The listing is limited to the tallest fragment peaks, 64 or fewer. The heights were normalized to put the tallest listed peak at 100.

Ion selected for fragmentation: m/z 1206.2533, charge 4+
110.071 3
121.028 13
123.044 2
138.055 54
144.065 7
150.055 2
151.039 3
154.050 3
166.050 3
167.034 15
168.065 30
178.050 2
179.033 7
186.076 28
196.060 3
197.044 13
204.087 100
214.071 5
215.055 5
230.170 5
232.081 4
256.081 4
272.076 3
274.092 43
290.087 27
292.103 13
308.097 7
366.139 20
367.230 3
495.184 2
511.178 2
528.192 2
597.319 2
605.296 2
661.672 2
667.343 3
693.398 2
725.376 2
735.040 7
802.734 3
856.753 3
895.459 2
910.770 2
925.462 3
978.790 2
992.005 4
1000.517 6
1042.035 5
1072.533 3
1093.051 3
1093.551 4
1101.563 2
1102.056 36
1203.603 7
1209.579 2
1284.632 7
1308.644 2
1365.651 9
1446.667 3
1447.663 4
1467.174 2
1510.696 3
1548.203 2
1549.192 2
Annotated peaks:
- b1, 367.230
- b3, 597.319
- b4, 725.376
- b6, 925.462
- b7, 1072.533
- b8, 1209.579
- b8^2, 605.296
- b9, 1308.644
- b11, 1510.696
- oxonium HexNAc fragment, 138.055
- oxonium HexNAc fragment, 144.065
- oxonium HexNAc-2H2O, 168.065
- oxonium HexNAc-H2O, 186.076
- oxonium HexNAc, 204.087
- oxonium NeuGc-H2O, 290.087
- oxonium NeuGc, 308.097
- oxonium HexHexNAc, 366.139
- oxonium Hex2HexNAc, 528.192
- Y0^3, 667.343
- Y1^3, 735.040
- Y2^3, 802.734
- Y3^3, 856.753
- Y4^3, 910.770
- Y0^2, 1000.517
- Y1^2, 1102.056
- Y2^2, 1203.603
- Y3^2, 1284.632
- Y4^2, 1365.651
- Y5^2, 1446.667
- H immonium, 110.071
- tag ion, 230.170
Suggested sequence: [+229.1629]-HTEQAEFHVSDNK[+229.1629] carrying about 2822 Da of N-glycan of unsettled composition (confidence 0.90)
Neutral mass: 4820.984 Da

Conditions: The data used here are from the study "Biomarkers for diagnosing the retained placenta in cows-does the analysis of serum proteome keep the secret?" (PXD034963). The sample under study is from Bos taurus. The enzyme used for digestion was trypsin. Mass spectrometer used: Q Exactive.